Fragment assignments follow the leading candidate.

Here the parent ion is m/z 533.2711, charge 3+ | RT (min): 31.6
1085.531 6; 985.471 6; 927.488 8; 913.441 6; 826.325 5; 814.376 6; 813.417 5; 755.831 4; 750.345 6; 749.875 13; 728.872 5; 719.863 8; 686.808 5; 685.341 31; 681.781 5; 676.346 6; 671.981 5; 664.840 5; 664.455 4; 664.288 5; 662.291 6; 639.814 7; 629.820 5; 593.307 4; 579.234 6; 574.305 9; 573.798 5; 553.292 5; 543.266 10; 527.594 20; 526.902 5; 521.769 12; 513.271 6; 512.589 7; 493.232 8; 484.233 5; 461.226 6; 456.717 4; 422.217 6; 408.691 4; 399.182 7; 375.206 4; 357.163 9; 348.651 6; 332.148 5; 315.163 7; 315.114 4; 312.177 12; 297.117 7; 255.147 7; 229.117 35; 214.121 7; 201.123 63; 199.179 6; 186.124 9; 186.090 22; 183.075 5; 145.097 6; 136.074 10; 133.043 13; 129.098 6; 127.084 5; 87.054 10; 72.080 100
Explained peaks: y2 +HR at 312.18, y5(2+) +K[Carbamyl]DD at 357.16, y6 +T at 814.38, y7 +V at 913.44, y9 +TA at 1085.53, y9(2+) at 543.27, y13(2+) at 749.88, b2 +VE at 229.12, b5 +ANV at 513.27, b7 +TA at 685.34, y5-NH3(2+) at 348.65, y6-NH3(2+) at 399.18, y8-NH3(2+) at 484.23, y12-H2O(2+) at 676.35, a2 at 201.12, parent-NH3(3+) at 527.59, int(NVT) at 315.16, imm(V) at 72.08, imm(N) at 87.05
Call: VEANVTAVTK[Carbamyl]DDHR
P(correct): 80%
Next best: n/a
Measured neutral mass: 1596.791 Da

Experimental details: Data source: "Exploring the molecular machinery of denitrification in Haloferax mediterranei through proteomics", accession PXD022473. The sample material stems from Haloferax mediterranei ATCC 33500. Experimental condition: strain: R-4 (ATCC 33500); material: membrane fraction (detergent micelles); genotype: wild type; treatment: anaerobic with 50 mM nitrate (denitrifying); time: 6 days anaerobic incubation; medium: 20% salt water with 0.5% yeast extract; extract: Triton X-100 solubilised membrane proteins; method: reversed-phase peptide LC, positive ESI QTOF, Auto MS/MS. Proteolytic enzyme: trypsin. The fragmentation method was CID.